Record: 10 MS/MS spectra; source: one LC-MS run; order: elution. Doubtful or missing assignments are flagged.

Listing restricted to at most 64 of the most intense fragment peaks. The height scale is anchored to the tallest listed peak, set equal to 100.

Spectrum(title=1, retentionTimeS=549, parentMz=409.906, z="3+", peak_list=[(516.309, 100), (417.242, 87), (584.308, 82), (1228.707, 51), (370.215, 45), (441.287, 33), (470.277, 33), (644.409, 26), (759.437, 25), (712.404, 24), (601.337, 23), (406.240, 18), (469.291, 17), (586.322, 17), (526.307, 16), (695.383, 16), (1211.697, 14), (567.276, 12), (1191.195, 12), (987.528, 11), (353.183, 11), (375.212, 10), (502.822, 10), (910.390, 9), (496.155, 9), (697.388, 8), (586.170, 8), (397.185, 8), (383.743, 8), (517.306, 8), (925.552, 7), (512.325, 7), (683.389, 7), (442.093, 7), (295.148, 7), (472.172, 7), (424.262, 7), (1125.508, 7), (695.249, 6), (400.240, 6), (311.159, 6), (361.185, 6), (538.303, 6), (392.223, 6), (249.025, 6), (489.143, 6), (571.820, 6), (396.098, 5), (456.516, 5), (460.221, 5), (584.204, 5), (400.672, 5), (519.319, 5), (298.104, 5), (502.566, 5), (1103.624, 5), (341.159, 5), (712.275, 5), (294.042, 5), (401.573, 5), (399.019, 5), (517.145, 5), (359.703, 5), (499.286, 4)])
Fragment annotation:
ion	m/z
y3 +LER	417.242
y4 +V	516.309
y5 +K	644.409
y6 +D	759.437
b3 +RVN	370.215
b4 +V	469.291
b5 +D	584.308
b6 +K	712.404
b7^2 +V	406.240
y4-NH3	499.286
b5-NH3	567.276
b6-NH3	695.383
a4	441.287
ID: RVNVDKVLER (0.95)
Theoretical neutral mass: 1226.7095 Da
Explained intensity: 52%
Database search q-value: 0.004
Precursor neutral mass: 1226.696 Da
Order taken from the database: R1-N3, L8-R10

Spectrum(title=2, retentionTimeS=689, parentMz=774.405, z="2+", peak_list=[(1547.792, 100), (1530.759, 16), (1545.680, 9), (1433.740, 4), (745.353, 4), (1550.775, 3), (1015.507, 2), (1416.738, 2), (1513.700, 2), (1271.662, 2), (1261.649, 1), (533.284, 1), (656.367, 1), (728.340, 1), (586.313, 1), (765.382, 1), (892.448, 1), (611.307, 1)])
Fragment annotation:
ion	m/z
y4	533.284
y6 +PD	745.353
y7 +F	892.448
b5	656.367
b8 +FPD	1015.507
b9^2 +R	586.313
y6-NH3	728.340
precursor-H2O^2	765.382
precursor	1547.792
ID: KIREEFPDRIMN (0.90)
Theoretical neutral mass: 1546.7926 Da
Explained intensity: 74%
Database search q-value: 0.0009
Protein: Tubulin beta-4A chain (Tubb4a, Q9D6F9)
Species: Mus musculus
Precursor neutral mass: 1546.795 Da
Order taken from the database: K1-E5, P7-D8, I10-N12

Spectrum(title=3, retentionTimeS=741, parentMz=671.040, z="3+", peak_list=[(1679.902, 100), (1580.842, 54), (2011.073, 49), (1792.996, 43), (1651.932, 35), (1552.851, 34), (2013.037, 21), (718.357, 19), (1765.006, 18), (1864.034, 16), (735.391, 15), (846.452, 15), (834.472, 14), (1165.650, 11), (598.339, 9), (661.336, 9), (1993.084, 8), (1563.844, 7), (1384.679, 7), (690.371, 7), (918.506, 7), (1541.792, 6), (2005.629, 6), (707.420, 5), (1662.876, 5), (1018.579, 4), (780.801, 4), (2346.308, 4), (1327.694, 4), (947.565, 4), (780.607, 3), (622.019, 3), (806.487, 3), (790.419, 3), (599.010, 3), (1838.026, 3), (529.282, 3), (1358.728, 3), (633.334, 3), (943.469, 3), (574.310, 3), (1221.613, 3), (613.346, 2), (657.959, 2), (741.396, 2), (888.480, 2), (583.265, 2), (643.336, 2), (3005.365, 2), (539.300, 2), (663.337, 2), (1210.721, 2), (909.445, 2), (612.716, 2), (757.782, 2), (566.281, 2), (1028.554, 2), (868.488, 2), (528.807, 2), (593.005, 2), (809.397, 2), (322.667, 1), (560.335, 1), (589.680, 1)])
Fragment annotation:
ion	m/z
y11	1165.650
b5	574.310
b6 +S	661.336
b7 +G	718.357
b8 +K	846.452
b10^2 +PI	528.807
b12 +DR	1327.694
b14^2 +GP	741.396
b15 +V	1580.842
b16 +V	1679.902
b17 +L	1792.996
b18 +A	1864.034
b6-H2O	643.336
b15-NH3	1563.844
b16-NH3	1662.876
b17-NH3^2	888.480
a15	1552.851
a16	1651.932
a17	1765.006
ID: RVFNGSGKPIDRGPVVLAE (0.99)
Theoretical neutral mass: 2010.1011 Da
Explained intensity: 62%
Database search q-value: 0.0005
Protein: V-type proton ATPase subunit B, brain isoform (Atp6v1b2, P62814)
Species: Mus musculus
Precursor neutral mass: 2010.098 Da
Order taken from the database: R1-G5, P9-I10, D11-R12, G13-P14

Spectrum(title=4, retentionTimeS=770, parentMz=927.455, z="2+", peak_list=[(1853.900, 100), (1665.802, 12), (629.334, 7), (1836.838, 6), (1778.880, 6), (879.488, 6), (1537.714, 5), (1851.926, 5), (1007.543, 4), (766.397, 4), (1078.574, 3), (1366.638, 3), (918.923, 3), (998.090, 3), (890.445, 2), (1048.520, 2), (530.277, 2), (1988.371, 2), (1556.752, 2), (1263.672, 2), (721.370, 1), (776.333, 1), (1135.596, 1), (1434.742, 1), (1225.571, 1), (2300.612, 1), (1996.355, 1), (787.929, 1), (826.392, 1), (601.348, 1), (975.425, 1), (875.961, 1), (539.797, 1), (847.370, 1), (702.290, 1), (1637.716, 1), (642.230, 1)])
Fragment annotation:
ion	m/z
y8	776.333
y9 +A	847.370
y10 +Q	975.425
y12 +HI	1225.571
b4	530.277
b5 +V	629.334
b6 +H	766.397
b7 +I	879.488
b8 +Q	1007.543
b9 +A	1078.574
b9^2	539.797
b10 +G	1135.596
b11 +Q	1263.672
b14 +CGN	1537.714
b15 +Q	1665.802
b16 +I	1778.880
y7-NH3	702.290
a5	601.348
precursor	1853.900
ID: MREIVHIQAGQCGNQIG (0.50) / MREIVHLQAGQCGNQIG (0.50)
I/L variants: identical fragment masses.
Precursor neutral mass: 1852.895 Da

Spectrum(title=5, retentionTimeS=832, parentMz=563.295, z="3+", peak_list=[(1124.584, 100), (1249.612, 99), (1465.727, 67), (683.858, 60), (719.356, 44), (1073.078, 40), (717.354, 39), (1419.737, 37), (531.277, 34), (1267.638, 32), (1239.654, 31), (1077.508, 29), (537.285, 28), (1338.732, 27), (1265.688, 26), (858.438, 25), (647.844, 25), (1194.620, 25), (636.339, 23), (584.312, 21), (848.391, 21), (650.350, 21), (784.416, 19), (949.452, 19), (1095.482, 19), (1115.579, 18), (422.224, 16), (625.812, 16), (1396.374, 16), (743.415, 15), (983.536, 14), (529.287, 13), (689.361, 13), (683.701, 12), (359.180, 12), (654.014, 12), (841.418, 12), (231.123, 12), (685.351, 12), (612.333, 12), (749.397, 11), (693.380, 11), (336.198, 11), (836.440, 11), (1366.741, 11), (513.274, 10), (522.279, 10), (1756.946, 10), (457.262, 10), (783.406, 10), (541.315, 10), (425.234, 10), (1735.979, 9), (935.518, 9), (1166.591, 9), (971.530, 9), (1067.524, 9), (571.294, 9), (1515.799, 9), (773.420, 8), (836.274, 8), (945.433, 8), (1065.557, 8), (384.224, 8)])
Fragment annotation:
ion	m/z
y7	743.415
y8 +D	858.438
y9 +L	971.530
y13	1515.799
b5	531.277
b6 +W	717.354
b6^2	359.180
b11	1267.638
b12^2 +V	683.858
y8-NH3	841.418
y12-H2O^2	685.351
y13-H2O^2	749.397
b4-H2O	384.224
b5-H2O	513.274
b11-H2O	1249.612
b11-NH3^2	625.812
a6	689.361
ID: TAKTEWLDGKHVVFG (0.99)
Theoretical neutral mass: 1686.8730 Da
Explained intensity: 31%
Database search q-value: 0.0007
Protein: Peptidyl-prolyl cis-trans isomerase A (Ppia, P17742)
Species: Mus musculus
Precursor neutral mass: 1686.863 Da
Order taken from the database: T1-A2, K3-E5, G9-H11, V13-G15

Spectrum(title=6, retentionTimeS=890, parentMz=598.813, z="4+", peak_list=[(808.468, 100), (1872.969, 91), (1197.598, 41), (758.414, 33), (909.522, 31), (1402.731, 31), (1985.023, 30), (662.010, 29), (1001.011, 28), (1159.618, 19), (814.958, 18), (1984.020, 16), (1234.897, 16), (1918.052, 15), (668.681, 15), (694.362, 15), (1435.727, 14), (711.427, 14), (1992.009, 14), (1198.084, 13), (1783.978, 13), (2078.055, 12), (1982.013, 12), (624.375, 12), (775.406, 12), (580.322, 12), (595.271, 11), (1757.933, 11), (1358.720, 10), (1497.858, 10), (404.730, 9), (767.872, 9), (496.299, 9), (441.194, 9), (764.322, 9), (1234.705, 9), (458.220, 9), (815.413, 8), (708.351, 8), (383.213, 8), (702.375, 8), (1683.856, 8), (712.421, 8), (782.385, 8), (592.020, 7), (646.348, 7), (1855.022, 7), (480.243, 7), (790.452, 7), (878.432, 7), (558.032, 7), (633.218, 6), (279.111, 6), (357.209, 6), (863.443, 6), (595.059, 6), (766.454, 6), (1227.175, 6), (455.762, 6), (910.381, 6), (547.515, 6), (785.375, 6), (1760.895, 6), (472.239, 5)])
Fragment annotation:
ion	m/z
y3 +RHA	383.213
y4 +I	496.299
y6 +SK	711.427
y7 +P	808.468
y8 +T	909.522
y10 +SY	1159.618
y10^2	580.322
y12 +DK	1402.731
y13^2 +I	758.414
y14^2 +I	814.958
y15 +E	1757.933
y16 +D	1872.969
y17^2 +Q	1001.011
b2 +MF	279.111
b6	764.322
y7-H2O	790.452
y17-NH3	1984.020
b17-H2O	1992.009
int(IDK)	357.209
int(KSYT)	480.243
y17-NH3 isotope	1985.023
ID: MFLQDEIIDKSYTPSKIRHA (0.99)
Theoretical neutral mass: 2391.2257 Da
Explained intensity: 53%
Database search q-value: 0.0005
Protein: Sorting nexin-3 (Snx3, O70492)
Species: Mus musculus
Precursor neutral mass: 2391.223 Da
Order taken from the database: M1-F2, D9-K10, S11-Y12, S15-K16, R18-A20

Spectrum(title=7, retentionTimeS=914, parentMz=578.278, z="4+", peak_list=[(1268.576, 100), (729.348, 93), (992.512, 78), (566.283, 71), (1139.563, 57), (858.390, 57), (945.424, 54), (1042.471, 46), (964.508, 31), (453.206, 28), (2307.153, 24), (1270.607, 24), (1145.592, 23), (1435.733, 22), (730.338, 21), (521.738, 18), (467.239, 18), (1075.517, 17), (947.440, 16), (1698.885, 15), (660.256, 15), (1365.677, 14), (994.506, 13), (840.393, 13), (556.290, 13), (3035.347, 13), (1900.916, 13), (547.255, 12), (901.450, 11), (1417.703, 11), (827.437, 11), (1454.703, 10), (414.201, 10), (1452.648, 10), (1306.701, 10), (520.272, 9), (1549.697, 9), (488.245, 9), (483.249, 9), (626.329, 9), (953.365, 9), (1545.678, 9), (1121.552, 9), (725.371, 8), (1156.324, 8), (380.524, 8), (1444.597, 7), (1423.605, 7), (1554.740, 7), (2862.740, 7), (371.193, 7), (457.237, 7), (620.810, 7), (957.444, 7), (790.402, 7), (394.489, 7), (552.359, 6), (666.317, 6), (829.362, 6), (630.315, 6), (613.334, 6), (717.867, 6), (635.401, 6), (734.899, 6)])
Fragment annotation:
ion	m/z
y3 +RYD	453.206
y4 +I	566.283
y5 +Y	729.348
y6 +E	858.390
y7 +S	945.424
y8 +P	1042.471
y8^2	521.738
b9	992.512
b10 +F	1139.563
b10^3	380.524
b12 +EP	1365.677
y6-H2O	840.393
b9-NH3^2	488.245
b10-H2O	1121.552
a9	964.508
ID: (pyro)-QRAKVAMSHFEPSEYIRYD (0.90)
Theoretical neutral mass: 2309.0899 Da
Explained intensity: 49%
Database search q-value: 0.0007
Protein: Aconitate hydratase, mitochondrial (Aco2, Q99KI0)
Species: Mus musculus
Precursor neutral mass: 2309.083 Da
Order taken from the database: Q1-H9, R17-D19

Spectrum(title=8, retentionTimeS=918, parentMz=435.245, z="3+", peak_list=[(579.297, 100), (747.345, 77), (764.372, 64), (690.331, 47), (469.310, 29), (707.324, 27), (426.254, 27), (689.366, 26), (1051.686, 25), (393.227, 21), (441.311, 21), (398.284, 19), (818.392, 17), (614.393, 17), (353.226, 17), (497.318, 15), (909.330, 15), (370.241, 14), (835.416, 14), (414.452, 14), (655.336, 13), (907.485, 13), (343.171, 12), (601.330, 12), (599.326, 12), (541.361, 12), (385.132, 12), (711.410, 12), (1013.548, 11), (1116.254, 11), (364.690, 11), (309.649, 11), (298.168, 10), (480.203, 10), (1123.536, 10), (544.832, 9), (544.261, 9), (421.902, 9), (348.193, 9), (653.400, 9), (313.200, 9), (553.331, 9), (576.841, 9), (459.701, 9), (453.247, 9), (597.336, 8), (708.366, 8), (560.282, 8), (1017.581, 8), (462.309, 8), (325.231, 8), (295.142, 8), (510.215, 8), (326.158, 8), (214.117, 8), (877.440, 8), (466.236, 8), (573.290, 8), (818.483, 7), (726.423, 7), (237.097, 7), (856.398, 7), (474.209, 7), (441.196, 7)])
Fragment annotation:
ion	m/z
y3 +RFA	393.227
y4 +W	579.297
y6 +GQ	764.372
y7 +A	835.416
b4	370.241
b5 +V	469.310
y5-NH3	690.331
y6-NH3	747.345
y7-NH3	818.392
b11-NH3^2	599.326
a5	441.311
ID: AKLGVAGQWRFA (0.90)
Theoretical neutral mass: 1302.7197 Da
Explained intensity: 41%
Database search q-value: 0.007
Protein: Ubiquitin carboxyl-terminal hydrolase isozyme L1 (Uchl1, Q9R0P9)
Species: Mus musculus
Precursor neutral mass: 1302.713 Da
Order taken from the database: A1-G4, G7-Q8, R10-A12

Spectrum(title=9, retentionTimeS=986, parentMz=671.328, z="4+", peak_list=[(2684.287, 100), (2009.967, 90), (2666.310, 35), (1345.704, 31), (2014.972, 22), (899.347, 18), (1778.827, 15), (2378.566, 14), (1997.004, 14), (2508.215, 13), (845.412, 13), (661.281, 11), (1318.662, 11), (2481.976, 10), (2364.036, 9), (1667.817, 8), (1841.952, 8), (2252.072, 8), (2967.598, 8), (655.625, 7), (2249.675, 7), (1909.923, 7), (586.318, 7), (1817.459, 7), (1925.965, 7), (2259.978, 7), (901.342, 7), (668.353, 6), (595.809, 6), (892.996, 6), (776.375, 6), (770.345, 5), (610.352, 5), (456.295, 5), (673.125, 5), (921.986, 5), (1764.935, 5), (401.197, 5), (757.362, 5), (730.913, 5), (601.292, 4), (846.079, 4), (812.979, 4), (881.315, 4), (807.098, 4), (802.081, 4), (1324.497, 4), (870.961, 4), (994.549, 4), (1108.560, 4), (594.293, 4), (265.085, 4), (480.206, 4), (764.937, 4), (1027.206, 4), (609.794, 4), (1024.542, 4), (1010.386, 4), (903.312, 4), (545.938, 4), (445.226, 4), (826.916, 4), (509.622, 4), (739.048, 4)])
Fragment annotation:
ion	m/z
y2 +DM	265.085
y7	899.347
y13^2	770.345
y14 +K	1667.817
y19	2252.072
y20^4 +K	595.809
b5	661.281
b13^3	509.622
y8-NH3	1010.386
y15-NH3	1778.827
ID: (ac)-MEKTELIQKAKLAEQAERYDDM (0.90)
Theoretical neutral mass: 2681.3041 Da
Explained intensity: 13%
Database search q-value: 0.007
Protein: 14-3-3 protein theta (Ywhaq, P68254)
Species: Mus musculus
Precursor neutral mass: 2681.283 Da
Order taken from the database: M1-E2, T4-E5, L6-Q8, A10-A13, E14-Q15, A16-D20, D21-M22

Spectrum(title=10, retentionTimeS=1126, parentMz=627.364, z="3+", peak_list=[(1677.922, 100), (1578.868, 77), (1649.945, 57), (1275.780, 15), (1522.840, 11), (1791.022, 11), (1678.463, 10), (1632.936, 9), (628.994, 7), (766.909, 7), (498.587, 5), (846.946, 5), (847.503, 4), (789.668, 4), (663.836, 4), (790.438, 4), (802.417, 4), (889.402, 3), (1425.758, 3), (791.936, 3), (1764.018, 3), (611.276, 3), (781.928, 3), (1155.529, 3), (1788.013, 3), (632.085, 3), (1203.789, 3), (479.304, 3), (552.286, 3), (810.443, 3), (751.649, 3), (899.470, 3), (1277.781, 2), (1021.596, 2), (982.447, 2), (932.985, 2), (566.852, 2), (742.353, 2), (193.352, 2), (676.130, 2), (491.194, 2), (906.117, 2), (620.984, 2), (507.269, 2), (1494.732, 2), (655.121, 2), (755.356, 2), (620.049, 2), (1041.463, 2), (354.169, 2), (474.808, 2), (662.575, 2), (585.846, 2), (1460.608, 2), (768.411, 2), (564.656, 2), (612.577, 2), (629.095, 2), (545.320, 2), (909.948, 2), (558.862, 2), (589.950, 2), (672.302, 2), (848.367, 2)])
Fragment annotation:
ion	m/z
b8^2	474.808
b11 +LVD	1275.780
b14 +MDG	1578.868
b15 +V	1677.922
b16 +L	1791.022
y14-NH3	1522.840
y15-H2O	1649.945
b4-H2O	479.304
ID: (ac)-AVKRPVRVLVDMDGVLA (0.40) / none of these (0.60)
Precursor neutral mass: 1879.070 Da

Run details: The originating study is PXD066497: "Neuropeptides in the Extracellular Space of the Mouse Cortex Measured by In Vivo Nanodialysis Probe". The sample was sourced from Mus musculus. Neuropeptides in the extracellular space of mouse primary somatosensory cortex were sampled in vivo with a membrane-free silicon nanodialysis probe and analysed by LC-MS (DDA-PASEF discovery, PRM-PASEF targeted). Somatosensory cortex tissue extracts were analysed by DDA to build a spectral library and to compare peptides with local mRNA expression. Dialysate: collected in capillaries, C18 ZipTip cleanup. Tissue: three-step extraction (water, acidified acetone, 0.25% formic acid). nanoElute C18 column (75 µm x 150 mm), 0.1% formic acid/acetonitrile gradient, timsTOF Pro, DDA-PASEF or PRM-PASEF. The peptides went into the measurement without being digested by a protease. Note that the instrument was timsTOF Pro.